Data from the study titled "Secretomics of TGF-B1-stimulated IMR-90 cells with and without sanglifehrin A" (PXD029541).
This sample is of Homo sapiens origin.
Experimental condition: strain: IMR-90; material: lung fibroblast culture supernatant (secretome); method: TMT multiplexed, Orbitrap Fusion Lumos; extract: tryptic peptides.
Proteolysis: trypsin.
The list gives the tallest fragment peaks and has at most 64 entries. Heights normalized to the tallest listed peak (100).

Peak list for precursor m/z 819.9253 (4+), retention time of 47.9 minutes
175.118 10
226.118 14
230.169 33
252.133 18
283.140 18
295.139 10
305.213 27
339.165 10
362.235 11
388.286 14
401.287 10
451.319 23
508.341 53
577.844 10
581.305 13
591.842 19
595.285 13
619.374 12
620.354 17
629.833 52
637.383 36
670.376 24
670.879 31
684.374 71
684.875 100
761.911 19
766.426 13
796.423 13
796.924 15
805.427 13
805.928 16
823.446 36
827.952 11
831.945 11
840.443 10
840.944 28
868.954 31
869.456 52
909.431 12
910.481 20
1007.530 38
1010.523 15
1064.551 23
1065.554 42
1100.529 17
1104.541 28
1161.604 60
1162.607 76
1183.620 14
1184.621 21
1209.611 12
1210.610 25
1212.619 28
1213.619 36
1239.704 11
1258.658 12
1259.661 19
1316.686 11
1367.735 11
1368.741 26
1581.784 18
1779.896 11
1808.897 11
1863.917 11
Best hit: [TMTpro]-GESGNK[TMTpro]GEPGSAGPQGPPGPSGEEGK[TMTpro]
Confidence: 99%
Not ruled out: n/a
Modifications: a TMTpro tag on the N-terminus, a TMTpro tag on K6 and a TMTpro tag on K26 | Formula: C120[13C]21H225N33[15N]6O49 | Protein: Collagen alpha-2(I) chain (COL1A2, P08123) | Protein positions: 355-380 | Taxon: Homo sapiens | Observed mass: 3275.672 Da
Peak labels:
m/z 226.118: internal-PQ
m/z 252.133: internal-GPP
m/z 283.140: internal-GPQ
m/z 305.213: cleaved tag
m/z 339.165: internal-PGPS
m/z 362.235: b1
m/z 451.319: y1
m/z 508.341: y2
m/z 581.305: y9 2+
m/z 619.374: y3-H2O
m/z 620.354: y3-NH3
m/z 629.833: y10 2+
m/z 637.383: y3
m/z 684.374: b8 2+
m/z 684.875: b8 2+ isotope
m/z 766.426: y4
m/z 823.446: y5
m/z 840.443: b12 2+
m/z 868.954: b13 2+
m/z 869.456: b13 2+ isotope
m/z 910.481: y6
m/z 1007.530: y7
m/z 1064.551: y8
m/z 1161.604: y9
m/z 1162.607: y9 isotope
m/z 1258.658: y10
m/z 1259.661: y10 isotope
m/z 1367.735: b8